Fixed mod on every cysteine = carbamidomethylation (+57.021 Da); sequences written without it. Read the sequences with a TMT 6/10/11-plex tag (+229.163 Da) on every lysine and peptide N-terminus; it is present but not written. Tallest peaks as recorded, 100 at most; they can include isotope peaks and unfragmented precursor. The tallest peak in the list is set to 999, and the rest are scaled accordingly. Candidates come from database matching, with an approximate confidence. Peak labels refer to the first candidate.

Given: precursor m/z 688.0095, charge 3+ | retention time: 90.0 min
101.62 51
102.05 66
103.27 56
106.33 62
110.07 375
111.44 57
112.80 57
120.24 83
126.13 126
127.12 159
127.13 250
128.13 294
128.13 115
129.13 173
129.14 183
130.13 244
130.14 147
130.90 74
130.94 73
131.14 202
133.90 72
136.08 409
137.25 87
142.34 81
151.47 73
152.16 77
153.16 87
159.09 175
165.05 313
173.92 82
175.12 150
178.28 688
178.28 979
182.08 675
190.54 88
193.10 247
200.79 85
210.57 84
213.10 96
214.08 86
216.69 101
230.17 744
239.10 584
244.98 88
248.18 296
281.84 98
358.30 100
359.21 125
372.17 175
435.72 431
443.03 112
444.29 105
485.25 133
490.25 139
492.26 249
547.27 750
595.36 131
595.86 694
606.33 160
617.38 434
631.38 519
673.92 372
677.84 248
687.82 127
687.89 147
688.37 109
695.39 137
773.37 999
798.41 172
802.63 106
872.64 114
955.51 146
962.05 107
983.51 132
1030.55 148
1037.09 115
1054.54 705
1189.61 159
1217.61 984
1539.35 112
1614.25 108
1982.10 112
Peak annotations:
m/z 182.08: y1+
m/z 239.10: y2+
m/z 359.21: b1+
m/z 490.25: b2+
m/z 547.27: b3+
m/z 773.37: b5+
m/z 983.51: b7+
m/z 1054.54: b8+
m/z 1217.61: b9+
m/z 677.84: b10++
m/z 798.41: b12++
m/z 955.51: a7+
m/z 1189.61: a9+
m/z 372.17: internal-AYH
m/z 485.25: internal-LAYH
m/z 695.39: internal-PLAYHI
m/z 102.05: imm(E)
m/z 110.07: imm(H)
m/z 136.08: imm(Y)
m/z 230.17: whole tag
m/z 126.13: tag reporter
m/z 127.12: tag reporter
m/z 127.13: tag reporter
m/z 128.13: tag reporter
m/z 128.13: tag reporter
m/z 129.13: tag reporter
m/z 129.14: tag reporter
m/z 130.13: tag reporter
m/z 130.14: tag reporter
m/z 131.14: tag reporter
Candidates:
  EMGPEPLAYHIQEVGY, almost certain
Formula: C91[13C]4H141N20[15N]O28S
Theoretical neutral mass: 2061.0080 Da
Cleavages seen: 11 of 15
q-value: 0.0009
Termini: one end was not made by the enzyme

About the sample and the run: The study's record names Canis lupus familiaris and Angiostrongylus vasorum. Experimental condition: material: plasma (citrate); health: healthy; tmt channels: Angiostrongylus vasorum ESP-treated and PBS control, 5 dogs each; extract: post-polymer N-terminal peptides (TAILS). Proteolytic enzyme: trypsin. Setup: Orbitrap Fusion Lumos, HCD.